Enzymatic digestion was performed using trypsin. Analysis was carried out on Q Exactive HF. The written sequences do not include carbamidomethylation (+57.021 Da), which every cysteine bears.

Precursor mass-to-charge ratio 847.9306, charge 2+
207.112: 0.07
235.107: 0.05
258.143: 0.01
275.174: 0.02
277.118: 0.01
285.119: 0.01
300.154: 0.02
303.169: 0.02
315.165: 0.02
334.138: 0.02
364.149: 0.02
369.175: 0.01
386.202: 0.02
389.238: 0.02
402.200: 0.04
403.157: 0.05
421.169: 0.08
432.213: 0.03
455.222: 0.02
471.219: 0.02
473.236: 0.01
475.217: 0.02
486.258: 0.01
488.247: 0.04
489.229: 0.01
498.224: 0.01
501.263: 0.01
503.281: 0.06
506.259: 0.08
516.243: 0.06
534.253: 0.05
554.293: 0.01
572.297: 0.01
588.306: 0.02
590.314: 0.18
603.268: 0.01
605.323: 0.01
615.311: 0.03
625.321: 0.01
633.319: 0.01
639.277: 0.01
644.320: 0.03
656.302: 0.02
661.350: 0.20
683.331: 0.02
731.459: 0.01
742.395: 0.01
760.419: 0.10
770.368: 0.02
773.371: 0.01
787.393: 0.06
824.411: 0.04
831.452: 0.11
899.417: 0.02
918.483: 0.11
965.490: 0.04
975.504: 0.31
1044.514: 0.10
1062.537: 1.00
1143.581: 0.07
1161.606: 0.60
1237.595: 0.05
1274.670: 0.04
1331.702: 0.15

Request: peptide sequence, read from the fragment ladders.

A neutral mass of 1693.847 Da follows from the precursor at m/z 847.9306 with charge 2+.

For the y series, read from the C-terminus and start from water plus a proton (19.018):
y? 389.238: +370.220 = a gap, not read here
y? 503.281: +114.043 = N
y? 590.314: +87.033 = S
y? 661.350: +71.036 = A
y? 760.419: +99.069 = V
y? 831.452: +71.033 = A
y? 918.483: +87.031 = S
y? 975.504: +57.021 = G
y? 1062.537: +87.033 = S
y? 1161.606: +99.069 = V
y? 1331.702: +170.096 = possibly A + V, or G + L/I (order not shown)
Final y -> MH+: 363.15 = a gap, not read here

b series from the N-terminal end, starting value H+ (1.007):
b2 235.107: +234.100 = possibly A + Y, or F + S, or H + P (order not shown)
b3 364.149: +129.042 = E
b4 421.169: +57.020 = G
b5 534.253: +113.084 = L/I
b6 633.319: +99.066 = V

Sequence with mass gaps: {234.100}EGLVSGSAVASN{370.220}. Each L may be isoleucine.

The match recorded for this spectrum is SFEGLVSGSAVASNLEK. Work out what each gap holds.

- SF: calculated 234.100, observed 234.100
- LEK: calculated 370.222, observed 370.220
Calculated mass 1693.852 Da; observed 1693.847 Da.

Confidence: 0.99
Peak identities: 207.11 (a2); 235.11 (b2); 258.14 (y2-18); 277.12 (internal-FE); 300.15 (internal-EGL); 315.17 (internal-SNL); 334.14 (internal-FEG); 364.15 (b3); 386.20 (internal-ASNL); 389.24 (y3); 403.16 (b4-18); 421.17 (b4); 486.26 (y4-17); 503.28 (y4); 506.26 (a5); 516.24 (b5-18); 534.25 (b5); 572.30 (y5-18); 590.31 (y5); 605.32 (a6); 615.31 (b6-18); 633.32 (b6); 644.32 (y6-17); 661.35 (y6); 760.42 (y7); 831.45 (y8); 918.48 (y9); 975.50 (y10); 1044.51 (y11-18); 1062.54 (y11); 1143.58 (y12-18); 1161.61 (y12); 1331.70 (y14)